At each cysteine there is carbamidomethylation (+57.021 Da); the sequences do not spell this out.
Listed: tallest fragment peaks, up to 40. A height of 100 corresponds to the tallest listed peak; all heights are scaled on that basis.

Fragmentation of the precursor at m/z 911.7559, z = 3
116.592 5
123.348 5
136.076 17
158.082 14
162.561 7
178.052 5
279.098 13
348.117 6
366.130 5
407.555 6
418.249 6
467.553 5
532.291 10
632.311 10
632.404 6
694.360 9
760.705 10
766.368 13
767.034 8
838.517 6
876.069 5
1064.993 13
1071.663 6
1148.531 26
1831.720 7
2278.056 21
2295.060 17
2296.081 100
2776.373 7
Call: TM(ox)KLDNSSQREIEEFLSEAACMK
ID confidence: tentative, 55%
Other contenders: anything else, tentative, 45%
Measured neutral mass: 2732.246 Da
Assigned peaks: 1064.99: y18++, 2296.08: b20, 1148.53: b20++, 766.37: b13-NH3++, 2278.06: b20-H2O

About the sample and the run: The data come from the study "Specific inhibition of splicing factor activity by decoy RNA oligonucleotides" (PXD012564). The specimen is from Homo sapiens. Conditions of this sample: strain: HEK293; material: nuclear extract; extract: biotinylated RNA oligonucleotide pull-down. The digestion used trypsin. Instrument for these spectra: Q Exactive. Peaks come from MaxQuant's processed lists, in which most multiply charged fragments are given as 1+.